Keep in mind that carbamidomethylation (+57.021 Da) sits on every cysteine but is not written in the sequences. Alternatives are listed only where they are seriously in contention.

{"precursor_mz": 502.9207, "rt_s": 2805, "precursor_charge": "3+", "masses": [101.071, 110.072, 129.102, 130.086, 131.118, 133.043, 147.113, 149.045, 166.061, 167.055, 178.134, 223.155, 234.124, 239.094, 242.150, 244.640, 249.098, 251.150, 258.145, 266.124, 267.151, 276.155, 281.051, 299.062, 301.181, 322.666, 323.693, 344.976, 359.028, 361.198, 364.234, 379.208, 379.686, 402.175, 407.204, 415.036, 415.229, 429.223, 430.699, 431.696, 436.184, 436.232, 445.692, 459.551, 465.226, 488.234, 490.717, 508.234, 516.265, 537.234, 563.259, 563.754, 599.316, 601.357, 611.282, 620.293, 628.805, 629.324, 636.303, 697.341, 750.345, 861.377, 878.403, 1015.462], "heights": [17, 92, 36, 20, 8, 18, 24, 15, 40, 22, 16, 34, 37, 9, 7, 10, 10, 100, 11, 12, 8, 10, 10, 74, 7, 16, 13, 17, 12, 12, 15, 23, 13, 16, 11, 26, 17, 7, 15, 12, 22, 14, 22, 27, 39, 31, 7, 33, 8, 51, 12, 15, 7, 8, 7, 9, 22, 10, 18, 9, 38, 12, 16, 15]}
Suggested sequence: LHLQHQNVTCEK
Match confidence: 0.99
Elemental formula: C63H103N21O20S
Calculated mass: 1505.7409 Da
Precursor mass error: -0.4 ppm
Bond coverage: 11 of 11
Protein match: Coiled-coil domain-containing protein 136 (CCDC136, Q96JN2)
Residues: 425-436
Species: Homo sapiens
Measured neutral mass: 1505.740 Da
Order not shown by the fragments: none
Peak annotations:
  251.150 b(2)
  110.072 immonium H
  537.234 y(4)
  465.226 y(11)^3
  750.345 y(6)
  129.102 y(1)-H2O
  223.155 a(2)
  508.234 y(8)^2
  147.113 y(1)
  379.208 b(6)^2
  628.805 y(10)^2
  436.184 y(3)
  130.086 y(1)-NH3
  636.303 y(5)
  133.043 immonium C(cam)
  101.071 immonium Q
  878.403 y(7)
  1015.462 y(8)
  430.699 y(7)-H2O^2
  364.234 b(3)
  563.754 y(9)-NH3^2
  436.232 b(7)^2
  861.377 y(7)-NH3
  563.259 y(9)-H2O^2
  266.124 internal QH
  258.145 y(2)-H2O
  276.155 y(2)
  620.293 y(10)-NH3^2
  697.341 y(11)^2
  516.265 internal HLQH
  242.150 internal LQ

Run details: Taxonomy: Homo sapiens. Conditions of this sample: material: ejaculated spermatozoa. Proteins were cut into peptides with trypsin. Fragmentation by HCD.